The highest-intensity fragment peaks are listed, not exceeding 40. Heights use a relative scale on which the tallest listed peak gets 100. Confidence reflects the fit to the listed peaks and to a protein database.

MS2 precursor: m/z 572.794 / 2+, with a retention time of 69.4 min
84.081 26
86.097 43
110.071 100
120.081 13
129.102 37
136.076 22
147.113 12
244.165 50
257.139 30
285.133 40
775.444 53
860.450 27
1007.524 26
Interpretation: HFLIEC[Carbamidomethyl]TPK
Estimated probability: 0.99
Modifications: carbamidomethylation on C6 | Formula: C52H81N13O14S | Monoisotopic mass: 1143.5747 Da | Share of listed intensity explained: 84% | Bond coverage: 4 of 8 | Protein: Tensin-3 (TNS3, Q68CZ2) | Protein positions: 1236-1244
Assignments:
84.081,immonium K-17
86.097,immonium L/I
110.071,immonium H
120.081,immonium F
129.102,y1-18
147.113,y1
244.165,y2
257.139,a2
285.133,b2
860.450,y7
1007.524,y8

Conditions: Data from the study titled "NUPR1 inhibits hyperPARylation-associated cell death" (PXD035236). The analysed material came from Homo sapiens. Experimental condition: strain: MiaPaCa-2; material: cell lysate immunoprecipitate; treatment: control (complete DMEM); time: 24 h; extract: anti-GFP immunoprecipitation (GFP-Trap). Enzyme used for proteolysis: trypsin. The instrument was Q Exactive Plus, and the fragmentation method was HCD.